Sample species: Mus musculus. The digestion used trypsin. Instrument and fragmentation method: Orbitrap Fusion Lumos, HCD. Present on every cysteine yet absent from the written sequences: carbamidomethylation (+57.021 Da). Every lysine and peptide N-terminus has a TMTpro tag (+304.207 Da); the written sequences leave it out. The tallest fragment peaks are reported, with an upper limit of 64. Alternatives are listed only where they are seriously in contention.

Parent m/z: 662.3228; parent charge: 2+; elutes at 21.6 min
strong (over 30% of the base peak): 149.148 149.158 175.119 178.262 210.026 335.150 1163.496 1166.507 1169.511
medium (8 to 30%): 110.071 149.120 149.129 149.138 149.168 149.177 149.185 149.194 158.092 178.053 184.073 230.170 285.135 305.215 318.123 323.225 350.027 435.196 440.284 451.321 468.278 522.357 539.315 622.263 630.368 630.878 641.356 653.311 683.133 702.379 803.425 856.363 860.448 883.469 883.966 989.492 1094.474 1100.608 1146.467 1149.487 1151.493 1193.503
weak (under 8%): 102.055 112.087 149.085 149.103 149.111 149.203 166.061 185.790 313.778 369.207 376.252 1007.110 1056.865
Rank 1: YAYTGECR, probability 0.99
Monoisotopic mass: 1322.6250 Da
Error: +4.6 ppm
Backbone bonds with an ion: 7 of 7
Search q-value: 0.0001
Protein: DNA-directed RNA polymerase II subunit RPB2 (Polr2b, Q8CFI7)
Residues: 215-222
Residues whose order the peaks leave open: none
Explained peaks:
175.119 y(1)
335.150 y(2)
622.263 y(5)
856.363 y(7)
468.278 b(1)
539.315 b(2)
702.379 b(3)
803.425 b(4)
860.448 b(5)
989.492 b(6)
158.092 y(1)-NH3
318.123 y(2)-NH3
440.284 a(1)
653.311 precursor-H2O²⁺
102.055 imm(E)
112.087 imm(R-NH3)
305.215 cleaved tag